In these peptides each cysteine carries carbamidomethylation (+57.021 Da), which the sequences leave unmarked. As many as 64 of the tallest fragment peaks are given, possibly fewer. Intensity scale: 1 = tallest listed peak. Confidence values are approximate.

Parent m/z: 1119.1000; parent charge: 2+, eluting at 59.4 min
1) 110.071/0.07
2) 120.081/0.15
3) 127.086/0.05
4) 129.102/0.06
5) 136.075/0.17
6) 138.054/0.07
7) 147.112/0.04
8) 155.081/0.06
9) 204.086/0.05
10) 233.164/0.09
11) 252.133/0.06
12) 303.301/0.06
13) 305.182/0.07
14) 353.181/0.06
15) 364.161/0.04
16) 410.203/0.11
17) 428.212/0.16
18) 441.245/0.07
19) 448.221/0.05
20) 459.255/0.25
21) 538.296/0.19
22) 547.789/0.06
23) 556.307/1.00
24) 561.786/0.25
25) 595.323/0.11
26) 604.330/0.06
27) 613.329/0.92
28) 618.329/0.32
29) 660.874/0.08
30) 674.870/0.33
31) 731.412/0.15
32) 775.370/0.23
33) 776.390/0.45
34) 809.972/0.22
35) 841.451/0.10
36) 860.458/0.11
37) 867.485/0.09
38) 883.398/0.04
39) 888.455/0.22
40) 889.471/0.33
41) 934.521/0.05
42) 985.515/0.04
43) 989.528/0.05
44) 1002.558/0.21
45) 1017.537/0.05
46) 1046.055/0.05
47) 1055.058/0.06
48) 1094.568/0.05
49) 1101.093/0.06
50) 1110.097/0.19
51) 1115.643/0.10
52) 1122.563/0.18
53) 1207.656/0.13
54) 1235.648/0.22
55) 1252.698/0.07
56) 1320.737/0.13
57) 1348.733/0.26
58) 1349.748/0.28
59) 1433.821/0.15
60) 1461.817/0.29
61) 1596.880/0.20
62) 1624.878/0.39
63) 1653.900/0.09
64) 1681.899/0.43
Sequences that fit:
1) FINEDRLPHLLLYGPPGTGK (near certain, 99%)
Molecular formula: C104H161N27O28
Intensity explained: 89%
From protein: Replication factor C subunit 5 (RFC5, P40937)
Species: Homo sapiens
Observed mass: 2236.185 Da
Assigned peaks: 110.071 (imm. H) | 120.081 (imm. F) | 127.086 (internal GP-CO) | 129.102 (y1-H2O+) | 136.075 (imm. Y) | 147.112 (y1+) | 155.081 (internal GP) | 233.164 (a2+) | 252.133 (internal GPP) | 305.182 (y3+) | 353.181 (internal PPGT) | 410.203 (internal PPGTG) | 441.245 (y5-H2O+) | 459.255 (y5+) | 538.296 (y6-H2O+) | 556.307 (y6+) | 595.323 (y7-H2O+) | 613.329 (y7+) | 618.329 (b10++) | 674.870 (b11++) | 731.412 (b12++) | 775.370 (b6+) | 776.390 (y8+) | 809.972 (y15++) | 841.451 (b14++) | 860.458 (a7+) | 867.485 (y16++) | 888.455 (b7+) | 889.471 (y9+) | 985.515 (b8+) | 1002.558 (y10+) | 1017.537 (b18++) | 1046.055 (b19++) | 1094.568 (a9+) | 1110.097 (prec-H2O++) | 1115.643 (y11+) | 1122.563 (b9+) | 1207.656 (a10+) | 1235.648 (b10+) | 1252.698 (y12+) | 1320.737 (a11+) | 1348.733 (b11+) | 1349.748 (y13+) | 1433.821 (a12+) | 1461.817 (b12+) | 1596.880 (a13+) | 1624.878 (b13+) | 1653.900 (a14+) | 1681.899 (b14+)

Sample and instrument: Species: Homo sapiens. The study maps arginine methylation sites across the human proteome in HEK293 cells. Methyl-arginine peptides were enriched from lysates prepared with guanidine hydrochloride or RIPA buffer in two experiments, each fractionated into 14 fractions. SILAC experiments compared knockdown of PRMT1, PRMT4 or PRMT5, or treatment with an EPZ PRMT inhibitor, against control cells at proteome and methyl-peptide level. The sample: strain: HEK293; material: cells; extract: total proteome; method: SILAC labelling; fraction: 11. Enzymatic digestion was performed using trypsin. Dissociation method: HCD.